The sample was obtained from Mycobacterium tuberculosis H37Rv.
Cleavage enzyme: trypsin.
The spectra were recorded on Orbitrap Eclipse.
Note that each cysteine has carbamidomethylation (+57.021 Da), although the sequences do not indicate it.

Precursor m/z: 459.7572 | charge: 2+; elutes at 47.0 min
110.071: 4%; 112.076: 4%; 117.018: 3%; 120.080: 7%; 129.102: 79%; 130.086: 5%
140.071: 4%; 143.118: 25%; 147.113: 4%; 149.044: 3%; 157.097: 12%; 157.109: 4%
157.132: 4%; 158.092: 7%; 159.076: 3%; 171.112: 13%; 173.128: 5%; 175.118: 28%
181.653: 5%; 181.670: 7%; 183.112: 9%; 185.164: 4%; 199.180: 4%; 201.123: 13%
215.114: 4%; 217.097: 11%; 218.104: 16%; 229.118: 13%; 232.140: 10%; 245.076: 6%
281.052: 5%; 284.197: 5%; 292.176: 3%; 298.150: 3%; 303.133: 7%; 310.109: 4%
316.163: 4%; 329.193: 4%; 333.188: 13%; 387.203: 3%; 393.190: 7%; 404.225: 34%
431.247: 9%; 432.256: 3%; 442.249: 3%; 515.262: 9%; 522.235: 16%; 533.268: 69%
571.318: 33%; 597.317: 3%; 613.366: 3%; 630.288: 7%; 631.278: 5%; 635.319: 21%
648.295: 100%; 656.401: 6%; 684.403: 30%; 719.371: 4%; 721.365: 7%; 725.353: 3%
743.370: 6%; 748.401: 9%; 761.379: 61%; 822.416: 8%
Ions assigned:
175.118  y1 +R
393.190  y3 +AM(ox)
522.235  y4 +E
635.319  y5 +L
748.401  y6 +I
171.112  b2 +AV
284.197  b3 +I
157.109  y1-18
158.092  y1-17
329.193  y3-64
571.318  y5-64
684.403  y6-64
143.118  a2
Leading candidate: AVILEAM(ox)R
Match probability: 0.99
Theoretical neutral mass: 917.5004 Da
Error: -0.6 ppm
Intensity explained: 24%
Order not fixed by the main ion series: A1-V2, A6-M7
Probable co-eluting peptide: GVLDEATGR, charge 2, m/z 459.24; its peaks: b2 157.097, y2 232.140, y3 333.188, y4 404.225, y5 533.268, y6 648.295, y7 761.379